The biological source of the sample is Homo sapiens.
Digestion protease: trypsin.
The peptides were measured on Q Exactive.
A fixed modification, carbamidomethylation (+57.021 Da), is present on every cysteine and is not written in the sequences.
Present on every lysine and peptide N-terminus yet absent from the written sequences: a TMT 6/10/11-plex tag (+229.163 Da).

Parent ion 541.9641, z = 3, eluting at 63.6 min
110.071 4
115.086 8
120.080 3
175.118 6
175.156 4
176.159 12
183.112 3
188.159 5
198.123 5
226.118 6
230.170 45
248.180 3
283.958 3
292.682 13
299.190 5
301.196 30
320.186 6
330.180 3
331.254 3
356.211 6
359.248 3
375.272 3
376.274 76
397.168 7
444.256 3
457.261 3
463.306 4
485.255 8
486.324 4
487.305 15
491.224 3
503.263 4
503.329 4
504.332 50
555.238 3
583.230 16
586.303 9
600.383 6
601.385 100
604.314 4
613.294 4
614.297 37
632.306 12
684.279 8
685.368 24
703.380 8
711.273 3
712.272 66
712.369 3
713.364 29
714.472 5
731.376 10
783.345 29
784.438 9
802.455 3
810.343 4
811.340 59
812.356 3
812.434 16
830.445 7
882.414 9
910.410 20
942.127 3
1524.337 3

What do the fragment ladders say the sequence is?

Precursor: m/z 541.9641; charge: 3+; neutral mass: 1622.870 Da.

y series read C-terminus first; origin at water plus a proton (19.018):
y1 376.274: +357.256 = K(+229.16)
y2 504.332: +128.058 = Q
y3 601.385: +97.053 = P
y4 714.472: +113.087 = L/I
Going from the last y ion to the whole peptide (MH+): 909.41 = an unread stretch

The b series is read from the N-terminus and starts from a proton (1.007):
b1 397.168: +396.161 = S(+79.97) with the terminal +229.16
b(n) 583.230: +186.062 = a mass that would fit W, or A + D, or E + G
b(n) 712.272: +129.042 = E
b(n) 811.340: +99.068 = V
b(n) 910.410: +99.070 = V

Result: S(ph)(186.062 Da)EVVLPQK, incomplete where a mass is shown. L is written for L/I.

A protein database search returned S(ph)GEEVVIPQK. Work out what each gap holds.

186.062: GE, 186.064 by calculation
Its calculated mass is 1622.869 Da, and the precursor gives 1622.870.

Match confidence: very high
Assigned peaks: internal PQ-CO (198.123) | internal PQ (226.118) | intact tag (230.170) | y3-NH3++ (292.682) | y3++ (301.196) | b2-H3PO4+ (356.211) | y1-NH3+ (359.248) | y1+ (376.274) | b1+ (397.168) | b3-H3PO4+ (485.255) | y2-H2O+ (486.324) | y2-NH3+ (487.305) | y2+ (504.332) | a3+ (555.238) | b3+ (583.230) | y3+ (601.385) | b4-H3PO4+ (614.297) | a4+ (684.279) | b4+ (712.272) | b5-H3PO4+ (713.364) | y4+ (714.472) | a5+ (783.345) | b5+ (811.340) | b6-H3PO4+ (812.434) | a6+ (882.414) | b6+ (910.410)